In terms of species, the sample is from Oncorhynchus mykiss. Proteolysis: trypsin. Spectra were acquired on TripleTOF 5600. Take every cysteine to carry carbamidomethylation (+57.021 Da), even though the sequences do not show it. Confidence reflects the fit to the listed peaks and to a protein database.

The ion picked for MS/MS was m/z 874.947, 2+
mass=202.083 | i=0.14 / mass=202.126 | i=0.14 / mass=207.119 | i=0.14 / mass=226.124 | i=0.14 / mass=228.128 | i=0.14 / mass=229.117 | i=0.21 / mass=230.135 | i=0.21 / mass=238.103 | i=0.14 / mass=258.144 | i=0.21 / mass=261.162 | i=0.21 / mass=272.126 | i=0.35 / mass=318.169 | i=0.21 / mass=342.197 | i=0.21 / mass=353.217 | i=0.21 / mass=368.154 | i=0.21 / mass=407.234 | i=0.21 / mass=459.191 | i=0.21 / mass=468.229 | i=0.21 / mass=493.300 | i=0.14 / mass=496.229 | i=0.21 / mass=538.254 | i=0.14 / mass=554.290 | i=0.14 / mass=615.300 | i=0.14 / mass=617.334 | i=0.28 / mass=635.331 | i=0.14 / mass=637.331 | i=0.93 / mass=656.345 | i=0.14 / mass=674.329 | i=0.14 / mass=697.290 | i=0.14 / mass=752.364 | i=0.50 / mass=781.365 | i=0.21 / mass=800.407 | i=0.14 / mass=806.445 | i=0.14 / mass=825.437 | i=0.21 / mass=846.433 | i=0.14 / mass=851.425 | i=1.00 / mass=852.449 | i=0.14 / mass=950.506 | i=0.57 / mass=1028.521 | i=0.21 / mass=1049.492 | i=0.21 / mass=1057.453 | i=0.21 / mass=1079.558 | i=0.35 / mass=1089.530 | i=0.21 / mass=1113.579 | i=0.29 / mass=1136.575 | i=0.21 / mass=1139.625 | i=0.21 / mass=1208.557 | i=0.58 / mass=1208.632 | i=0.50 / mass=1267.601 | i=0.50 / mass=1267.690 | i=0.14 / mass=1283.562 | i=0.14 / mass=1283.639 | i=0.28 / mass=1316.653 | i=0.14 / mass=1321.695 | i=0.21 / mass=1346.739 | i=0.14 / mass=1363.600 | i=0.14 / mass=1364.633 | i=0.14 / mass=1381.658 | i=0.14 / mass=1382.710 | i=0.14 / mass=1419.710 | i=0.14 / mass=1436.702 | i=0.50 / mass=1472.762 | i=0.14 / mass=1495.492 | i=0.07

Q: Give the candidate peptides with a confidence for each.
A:
#1 ALQDLEEVVDGYLER (confidence 90%)

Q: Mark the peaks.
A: y7 (851.425); y5 (637.331); y10 (1208.557); y8 (950.506); y6 (752.364); y12 (1436.702); int. VDG (272.126); y9 (1079.558); y11 (1321.695); b7-H2O (781.365)

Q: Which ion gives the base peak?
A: Ion y7 is the peak at m/z 851.425: the last 7 residues (VDGYLER), charge 1+.

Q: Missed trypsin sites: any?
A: No, none.

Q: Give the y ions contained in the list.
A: y5, y6, y7, y8, y9, y10, y11 and y12.

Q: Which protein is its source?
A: Spectrin, beta, non-erythrocytic 5 (A0A8C7TQQ7), residues 2912 to 2926 (other genes whose proteins hold it: 1).